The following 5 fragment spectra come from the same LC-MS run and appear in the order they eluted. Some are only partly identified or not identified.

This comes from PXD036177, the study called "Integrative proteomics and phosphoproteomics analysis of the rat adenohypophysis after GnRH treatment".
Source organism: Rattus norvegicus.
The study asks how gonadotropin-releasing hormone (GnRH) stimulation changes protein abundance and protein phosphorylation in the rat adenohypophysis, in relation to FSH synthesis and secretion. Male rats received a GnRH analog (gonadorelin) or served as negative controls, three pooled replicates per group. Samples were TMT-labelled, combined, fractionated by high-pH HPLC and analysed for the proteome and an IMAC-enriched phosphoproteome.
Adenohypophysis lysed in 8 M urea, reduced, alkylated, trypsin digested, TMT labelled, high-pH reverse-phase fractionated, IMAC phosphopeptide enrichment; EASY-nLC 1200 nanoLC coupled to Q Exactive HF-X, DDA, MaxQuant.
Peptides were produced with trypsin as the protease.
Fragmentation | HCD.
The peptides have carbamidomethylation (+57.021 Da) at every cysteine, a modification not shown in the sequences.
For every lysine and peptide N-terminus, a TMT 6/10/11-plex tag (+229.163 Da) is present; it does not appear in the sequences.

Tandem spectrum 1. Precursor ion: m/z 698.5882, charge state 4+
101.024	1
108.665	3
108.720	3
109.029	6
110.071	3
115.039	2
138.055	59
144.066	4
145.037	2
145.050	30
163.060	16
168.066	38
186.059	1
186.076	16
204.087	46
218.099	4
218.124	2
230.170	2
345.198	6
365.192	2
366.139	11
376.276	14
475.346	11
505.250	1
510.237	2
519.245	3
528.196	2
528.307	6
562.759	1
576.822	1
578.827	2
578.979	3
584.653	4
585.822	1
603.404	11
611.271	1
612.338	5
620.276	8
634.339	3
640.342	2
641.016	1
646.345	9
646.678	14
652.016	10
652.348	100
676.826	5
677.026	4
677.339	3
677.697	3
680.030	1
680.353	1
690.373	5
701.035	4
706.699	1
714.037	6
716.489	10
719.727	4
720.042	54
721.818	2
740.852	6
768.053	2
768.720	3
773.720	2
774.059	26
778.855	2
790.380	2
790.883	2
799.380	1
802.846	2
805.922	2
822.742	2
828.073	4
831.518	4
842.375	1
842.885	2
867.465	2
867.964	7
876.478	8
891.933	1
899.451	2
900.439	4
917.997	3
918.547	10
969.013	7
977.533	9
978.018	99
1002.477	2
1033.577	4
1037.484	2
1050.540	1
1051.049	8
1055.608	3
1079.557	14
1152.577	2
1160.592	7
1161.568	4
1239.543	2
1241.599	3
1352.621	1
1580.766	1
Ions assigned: 376.276 -> y1 +K, 475.346 -> y2 +V, 603.404 -> y3 +Q, 716.489 -> y4 +I, 831.518 -> y5 +D, 918.547 -> y6 +S, 1055.608 -> y7 +H, 528.307 -> y7 2+, 578.827 -> y8 2+ +T, 345.198 -> b1 +D, 138.055 -> ox HexNAc fragment, 144.066 -> ox HexNAc fragment, 168.066 -> ox HexNAc-2H2O, 186.076 -> ox HexNAc-H2O, 204.087 -> ox HexNAc, 366.139 -> ox HexHexNAc, 528.196 -> ox Hex2HexNAc, 584.653 -> Y0 3+, 652.348 -> Y1 3+, 701.035 -> Y1+Fuc 3+, 720.042 -> Y2 3+, 768.720 -> Y2+Fuc 3+, 774.059 -> Y3 3+, 828.073 -> Y4 3+, 876.478 -> Y0 2+, 978.018 -> Y1 2+, 1051.049 -> Y1+Fuc 2+, 1079.557 -> Y2 2+, 1152.577 -> Y2+Fuc 2+, 1160.592 -> Y3 2+, 1241.599 -> Y4 2+, 110.071 -> H immonium, 230.170 -> cleaved tag
Proposed sequence: DN[+1038.3751]HTHSDIQVK picked at isotope +1
Confidence: 90%
Modified residues: an N-glycan of composition HexNAc2Hex3Fuc1 on N2; Chemical formula: C109[13C]8H190N22[15N]2O53; Calculated monoisotopic mass: 2789.3119 Da; Cleavages seen: 9 of 10; Taxon: Rattus norvegicus

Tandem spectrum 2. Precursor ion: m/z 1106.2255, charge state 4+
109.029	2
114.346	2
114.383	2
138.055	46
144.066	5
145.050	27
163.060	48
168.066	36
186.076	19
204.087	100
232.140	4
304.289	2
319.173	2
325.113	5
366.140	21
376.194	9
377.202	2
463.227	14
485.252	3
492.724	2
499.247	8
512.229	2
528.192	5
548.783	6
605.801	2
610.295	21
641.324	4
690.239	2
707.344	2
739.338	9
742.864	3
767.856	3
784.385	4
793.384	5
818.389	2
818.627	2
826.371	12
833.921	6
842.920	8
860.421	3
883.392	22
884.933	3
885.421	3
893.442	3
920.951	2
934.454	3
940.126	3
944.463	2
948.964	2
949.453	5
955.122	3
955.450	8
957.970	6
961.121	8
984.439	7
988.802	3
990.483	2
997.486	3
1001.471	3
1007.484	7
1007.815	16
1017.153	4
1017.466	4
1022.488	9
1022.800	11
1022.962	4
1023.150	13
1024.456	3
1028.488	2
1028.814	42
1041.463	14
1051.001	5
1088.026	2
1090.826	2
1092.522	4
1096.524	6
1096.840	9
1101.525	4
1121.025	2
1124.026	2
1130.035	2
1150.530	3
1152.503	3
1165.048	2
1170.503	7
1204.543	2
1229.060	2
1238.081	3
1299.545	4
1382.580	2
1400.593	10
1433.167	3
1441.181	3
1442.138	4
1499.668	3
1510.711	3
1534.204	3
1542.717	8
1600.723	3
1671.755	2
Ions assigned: 232.140 -> y2 +GR, 319.173 -> y3 +S, 376.194 -> y4 +G, 463.227 -> y5 +S, 610.295 -> y6 +F, 739.338 -> y7 +E, 826.371 -> y8 +S, 883.392 -> y9 +G, 984.439 -> y10 +T, 492.724 -> y10 2+, 1041.463 -> y11 +G, 1170.503 -> y12 +E, 1299.545 -> y13 +E, 1400.593 -> y14 +T, 1499.668 -> y15 +V, 1600.723 -> y16 +T, 1671.755 -> y17 +A, 377.202 -> b1 +M[+15.9949], 860.421 -> b5, 997.486 -> b6 +H, 499.247 -> b6 2+, 548.783 -> b7 2+ +V, 605.801 -> b8 2+ +N, 641.324 -> b9 2+ +A, 920.951 -> b14 2+, 949.453 -> b15 2+ +G, 1028.488 -> b17 2+ +TG, 512.229 -> y11-H2O 2+, 1152.503 -> y12-H2O, 1382.580 -> y14-H2O, 138.055 -> ox HexNAc fragment, 144.066 -> ox HexNAc fragment, 168.066 -> ox HexNAc-2H2O, 186.076 -> ox HexNAc-H2O, 204.087 -> ox HexNAc, 366.140 -> ox HexHexNAc, 528.192 -> ox Hex2HexNAc, 961.121 -> Y0 3+, 1028.814 -> Y1 3+, 1150.530 -> Y3 3+, 1204.543 -> Y4 3+, 1441.181 -> Y0 2+, 1542.717 -> Y1 2+
Proposed sequence: M[+15.9949]HQAFHVN[+1540.5285]ATVTEEGTGSEFSGSGR
Confidence: 90%
Modified residues: oxidation on M1 and an N-glycan of composition HexNAc2Hex7 on N8; Chemical formula: C176[13C]4H282N37[15N]O88S; Calculated monoisotopic mass: 4420.8585 Da; Cleavages seen: 20 of 24

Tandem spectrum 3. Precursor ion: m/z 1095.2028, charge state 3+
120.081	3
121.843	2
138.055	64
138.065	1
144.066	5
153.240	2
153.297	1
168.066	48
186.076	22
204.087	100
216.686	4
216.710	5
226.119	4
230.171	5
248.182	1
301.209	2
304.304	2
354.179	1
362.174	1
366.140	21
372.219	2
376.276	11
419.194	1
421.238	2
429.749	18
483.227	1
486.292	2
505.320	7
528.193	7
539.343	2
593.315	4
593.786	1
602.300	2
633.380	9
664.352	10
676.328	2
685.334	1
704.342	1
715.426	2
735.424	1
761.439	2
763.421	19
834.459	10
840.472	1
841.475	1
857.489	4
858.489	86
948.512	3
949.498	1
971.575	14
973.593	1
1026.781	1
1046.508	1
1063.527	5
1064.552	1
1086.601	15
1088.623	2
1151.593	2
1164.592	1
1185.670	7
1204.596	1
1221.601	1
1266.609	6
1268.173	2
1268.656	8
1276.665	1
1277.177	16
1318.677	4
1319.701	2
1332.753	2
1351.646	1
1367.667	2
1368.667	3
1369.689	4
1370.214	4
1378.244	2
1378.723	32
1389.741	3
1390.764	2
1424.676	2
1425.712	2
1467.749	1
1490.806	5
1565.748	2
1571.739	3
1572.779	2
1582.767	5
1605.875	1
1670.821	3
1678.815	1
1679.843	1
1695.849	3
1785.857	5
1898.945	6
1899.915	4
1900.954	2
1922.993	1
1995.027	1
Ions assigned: 376.276 -> y1 +K, 505.320 -> y2 +E, 633.380 -> y3 +Q, 761.439 -> y4 +Q, 858.489 -> y5 +P, 429.749 -> y5 2+, 971.575 -> y6 +I, 486.292 -> y6 2+, 1086.601 -> y7 +D, 1185.670 -> y8 +V, 1490.806 -> y11 +TGF, 301.209 -> b1 +A, 593.315 -> b3 +EY, 664.352 -> b4 +A, 763.421 -> b5 +V, 834.459 -> b6 +A, 1063.527 -> b8 +ND, 1221.601 -> b10 +TG, 1368.667 -> b11 +F, 1467.749 -> b12 +V, 1582.767 -> b13 +D, 1695.849 -> b14 +I, 372.219 -> y4-H2O 2+, 840.472 -> y5-H2O, 421.238 -> y5-NH3 2+, 1046.508 -> b8-NH3, 1351.646 -> b11-NH3, 1565.748 -> b13-NH3, 1678.815 -> b14-NH3, 735.424 -> a5, 138.055 -> ox HexNAc fragment, 144.066 -> ox HexNAc fragment, 168.066 -> ox HexNAc-2H2O, 186.076 -> ox HexNAc-H2O, 204.087 -> ox HexNAc, 366.140 -> ox HexHexNAc, 528.193 -> ox Hex2HexNAc, 1277.177 -> Y0 2+, 1378.723 -> Y1 2+, 226.119 -> int PQ, 354.179 -> int PQQ, 362.174 -> int FVD, 419.194 -> int GFVD, 120.081 -> F immonium, 230.171 -> cleaved tag
Proposed sequence: AEYAVAN[+730.2644]DTGFVDIPQQEK
Confidence: 90%
Modified residues: an N-glycan of composition HexNAc2Hex2 on N7; Chemical formula: C136[13C]8H225N27[15N]2O57; Calculated monoisotopic mass: 3282.5808 Da; Cleavages seen: 15 of 18; Taxon: Rattus norvegicus

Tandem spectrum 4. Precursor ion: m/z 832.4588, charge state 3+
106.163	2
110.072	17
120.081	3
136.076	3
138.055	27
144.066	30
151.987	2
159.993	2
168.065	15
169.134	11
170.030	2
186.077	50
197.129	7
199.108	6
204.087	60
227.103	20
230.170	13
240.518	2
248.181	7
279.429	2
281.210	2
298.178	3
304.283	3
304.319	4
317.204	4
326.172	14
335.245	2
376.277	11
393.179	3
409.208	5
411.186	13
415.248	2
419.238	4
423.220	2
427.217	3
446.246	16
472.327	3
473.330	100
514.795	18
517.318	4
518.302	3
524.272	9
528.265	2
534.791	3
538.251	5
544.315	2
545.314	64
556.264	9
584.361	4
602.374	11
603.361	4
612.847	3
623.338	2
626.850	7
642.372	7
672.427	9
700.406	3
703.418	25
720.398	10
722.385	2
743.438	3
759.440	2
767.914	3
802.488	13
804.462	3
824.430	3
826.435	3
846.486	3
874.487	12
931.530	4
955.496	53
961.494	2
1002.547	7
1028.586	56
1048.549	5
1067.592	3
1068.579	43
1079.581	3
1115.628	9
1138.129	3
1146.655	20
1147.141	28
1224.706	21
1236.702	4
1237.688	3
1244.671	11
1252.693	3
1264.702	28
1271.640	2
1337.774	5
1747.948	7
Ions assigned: no ion series assigned
Proposed sequence: no peptide assigned

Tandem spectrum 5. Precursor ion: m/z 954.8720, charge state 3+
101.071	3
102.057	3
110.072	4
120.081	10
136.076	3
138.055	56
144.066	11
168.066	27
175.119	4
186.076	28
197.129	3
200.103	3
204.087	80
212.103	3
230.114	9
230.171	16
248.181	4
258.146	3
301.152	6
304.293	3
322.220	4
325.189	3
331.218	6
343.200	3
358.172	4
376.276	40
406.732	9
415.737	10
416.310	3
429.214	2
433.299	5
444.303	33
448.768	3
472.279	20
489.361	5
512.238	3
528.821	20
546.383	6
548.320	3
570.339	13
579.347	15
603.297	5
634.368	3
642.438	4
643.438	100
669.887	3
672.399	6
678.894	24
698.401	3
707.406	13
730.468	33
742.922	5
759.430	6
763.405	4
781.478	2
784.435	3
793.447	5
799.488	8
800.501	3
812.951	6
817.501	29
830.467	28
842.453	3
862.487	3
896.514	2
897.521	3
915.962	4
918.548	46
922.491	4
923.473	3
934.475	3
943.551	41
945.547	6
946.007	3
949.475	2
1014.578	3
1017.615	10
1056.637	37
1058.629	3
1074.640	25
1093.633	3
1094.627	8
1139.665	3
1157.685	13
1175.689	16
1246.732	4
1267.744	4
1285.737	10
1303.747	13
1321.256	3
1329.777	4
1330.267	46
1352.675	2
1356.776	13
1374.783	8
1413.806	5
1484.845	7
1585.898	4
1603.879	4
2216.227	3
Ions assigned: 376.276 -> y1 +K, 489.361 -> y2 +I, 546.383 -> y3 +G, 643.438 -> y4 +P, 322.220 -> y4 2+, 730.468 -> y5 +S, 817.501 -> y6 +S, 918.548 -> y7 +T, 1017.615 -> y8 +V, 1074.640 -> y9 +G, 1175.689 -> y10 +T, 1246.732 -> y11 +A, 1303.747 -> y12 +G, 1374.783 -> y13 +A, 1603.879 -> y15 +TQ, 2216.227 -> y21, 331.218 -> b1 +T, 444.303 -> b2 +I, 672.399 -> b4 +PM, 759.430 -> b5 +S, 830.467 -> b6 +A, 943.551 -> b7 +I, 1056.637 -> b8 +I, 1157.685 -> b9 +T, 1285.737 -> b10 +Q, 1356.776 -> b11 +A, 1413.806 -> b12 +G, 1484.845 -> b13 +A, 1585.898 -> b14 +T, 799.488 -> y6-H2O, 528.821 -> y9-H2O 2+, 579.347 -> y10-H2O 2+, 678.894 -> y13-H2O 2+, 742.922 -> y14-H2O 2+, 793.447 -> y15-H2O 2+, 1139.665 -> b9-H2O, 1267.744 -> b10-H2O, 416.310 -> a2, 138.055 -> ox HexNAc fragment, 144.066 -> ox HexNAc fragment, 168.066 -> ox HexNAc-2H2O, 186.076 -> ox HexNAc-H2O, 204.087 -> ox HexNAc, 1330.267 -> Y0 2+, 200.103 -> int QA, 212.103 -> int TQ-H2O, 230.114 -> int TQ, 258.146 -> int TGV, 301.152 -> int TQA, 325.189 -> int ITQ-H2O, 343.200 -> int ITQ, 358.172 -> int TQAG, 101.071 -> Q immonium, 230.171 -> cleaved tag
Proposed sequence: TIPMSAIITQAGATGVTSSPGIK with O-linked sugar of composition HexNAc1 (+203.079 Da); the site is not settled
Confidence: 90%